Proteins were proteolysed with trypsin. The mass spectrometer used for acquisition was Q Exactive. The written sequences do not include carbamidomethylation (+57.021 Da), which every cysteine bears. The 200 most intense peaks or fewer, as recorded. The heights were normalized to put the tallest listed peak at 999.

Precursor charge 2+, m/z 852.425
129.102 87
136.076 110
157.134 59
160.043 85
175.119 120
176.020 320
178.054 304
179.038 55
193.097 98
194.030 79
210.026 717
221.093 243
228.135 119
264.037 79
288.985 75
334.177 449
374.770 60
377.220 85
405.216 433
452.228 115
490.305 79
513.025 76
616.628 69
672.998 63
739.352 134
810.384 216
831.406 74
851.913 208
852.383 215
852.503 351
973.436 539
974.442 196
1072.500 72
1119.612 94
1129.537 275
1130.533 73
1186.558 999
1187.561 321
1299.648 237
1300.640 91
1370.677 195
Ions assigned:
1186.558,y11
973.436,y8
334.177,b3
405.216,b4
1187.561,y11 M+1
1129.537,y10
221.093,b2
1299.648,y12
810.384,y7
974.442,y8 M+1
1370.677,y13
739.352,y6
175.119,y1
228.135,int. LGG
452.228,y3
136.076,Y immonium
193.097,a2
1300.640,y12 M+1
377.220,a4
1130.533,y10 M+1
1072.500,y9
Candidates, best first:
1) GYLALGGVYAATDNYR - 99%
Modifications: none; Formula: C77H114N20O24; Calculated mass: 1702.8315 Da; Cleavages seen: 11 of 15; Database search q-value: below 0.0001; Observed mass: 1702.835 Da